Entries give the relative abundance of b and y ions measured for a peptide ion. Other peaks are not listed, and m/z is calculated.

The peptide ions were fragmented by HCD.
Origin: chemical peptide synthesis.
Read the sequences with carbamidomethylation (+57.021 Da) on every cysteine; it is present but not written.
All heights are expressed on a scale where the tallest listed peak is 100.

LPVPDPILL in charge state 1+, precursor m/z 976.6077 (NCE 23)
211.144 3 b2
310.213 4 b3
407.265 1 b4
455.323 15 y4
522.292 39 b5
570.350 1 y5
619.345 2 b6
667.403 100 y6
732.429 21 b7
766.471 7 y7
845.513 35 b8
863.524 5 y8

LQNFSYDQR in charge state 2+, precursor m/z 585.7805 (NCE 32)
175.119 8 y1
242.150 57 b2
303.178 85 y2
356.193 14 b3
408.188 2 y6^2
418.204 9 y3
503.261 2 b4
581.268 16 y4
668.300 43 y5
815.368 28 y6
929.411 100 y7
1057.470 4 y8

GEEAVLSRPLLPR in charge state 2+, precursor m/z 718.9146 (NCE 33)
175.119 50 y1
187.071 50 b2
272.172 50 y2
316.114 50 b3
387.151 75 b4
561.361 100 y10^2
595.393 75 y5
625.883 100 y11^2
842.437 25 b8
1165.658 50 b11